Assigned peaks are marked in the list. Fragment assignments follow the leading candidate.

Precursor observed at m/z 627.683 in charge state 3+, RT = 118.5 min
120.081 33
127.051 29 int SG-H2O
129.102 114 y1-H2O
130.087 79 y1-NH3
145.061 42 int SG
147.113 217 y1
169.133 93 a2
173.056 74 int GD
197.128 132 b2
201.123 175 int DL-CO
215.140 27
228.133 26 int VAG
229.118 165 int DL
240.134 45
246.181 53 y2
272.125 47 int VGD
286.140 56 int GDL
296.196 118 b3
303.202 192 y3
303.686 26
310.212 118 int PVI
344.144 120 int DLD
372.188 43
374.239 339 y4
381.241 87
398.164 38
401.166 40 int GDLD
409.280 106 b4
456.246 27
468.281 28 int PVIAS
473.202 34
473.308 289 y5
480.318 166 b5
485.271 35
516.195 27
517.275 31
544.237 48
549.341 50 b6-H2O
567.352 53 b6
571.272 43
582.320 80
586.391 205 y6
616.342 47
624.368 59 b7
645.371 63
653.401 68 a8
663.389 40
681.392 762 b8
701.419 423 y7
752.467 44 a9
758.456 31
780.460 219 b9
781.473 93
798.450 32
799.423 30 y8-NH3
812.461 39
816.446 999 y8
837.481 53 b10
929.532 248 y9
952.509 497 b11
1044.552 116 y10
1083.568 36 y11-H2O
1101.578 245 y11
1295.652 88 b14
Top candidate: VPVIASGGVGDLDDLVAGVK - 95%
Formula: C83H141N21O28 | Monoisotopic mass: 1880.0255 Da | Matched intensity: 88% | Backbone bonds with an ion: 18 of 19 | Observed mass: 1880.027 Da

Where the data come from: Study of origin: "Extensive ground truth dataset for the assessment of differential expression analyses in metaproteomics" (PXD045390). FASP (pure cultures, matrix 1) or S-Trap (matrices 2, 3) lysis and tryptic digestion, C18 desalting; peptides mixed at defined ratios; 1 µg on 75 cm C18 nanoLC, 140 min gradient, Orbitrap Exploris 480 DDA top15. The protease here was trypsin. These are HCD spectra acquired on Orbitrap Exploris 480.